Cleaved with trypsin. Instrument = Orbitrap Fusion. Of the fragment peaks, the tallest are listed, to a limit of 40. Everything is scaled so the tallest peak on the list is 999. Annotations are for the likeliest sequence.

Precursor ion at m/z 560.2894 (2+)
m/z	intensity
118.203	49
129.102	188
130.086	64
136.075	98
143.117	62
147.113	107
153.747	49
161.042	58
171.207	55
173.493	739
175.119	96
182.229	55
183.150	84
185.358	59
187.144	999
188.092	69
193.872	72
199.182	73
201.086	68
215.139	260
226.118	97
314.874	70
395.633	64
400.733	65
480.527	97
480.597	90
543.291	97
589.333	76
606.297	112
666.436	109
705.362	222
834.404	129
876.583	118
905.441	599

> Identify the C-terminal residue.
That is lysine (K).

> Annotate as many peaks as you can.
y1 147.113
y5 606.297
y6 705.362
y7 834.404
y8 905.441
b2 215.139
y1-H2O 129.102
y1-NH3 130.086
a2 187.144
AE internal 201.086

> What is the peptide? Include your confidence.
TLAEVC[+58.0055]LGQK 0.99

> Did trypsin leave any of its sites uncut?
No site was missed.

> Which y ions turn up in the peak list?
y1, y5, y6, y7 and y8.

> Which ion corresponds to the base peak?
Ion: a2. m/z: 187.144. Corresponds to the first 2 residues (TL), charge 1+, minus CO.

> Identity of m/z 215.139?
The peak at m/z 215.139 belongs to b2, i.e. the first 2 residues (TL), charge 1+.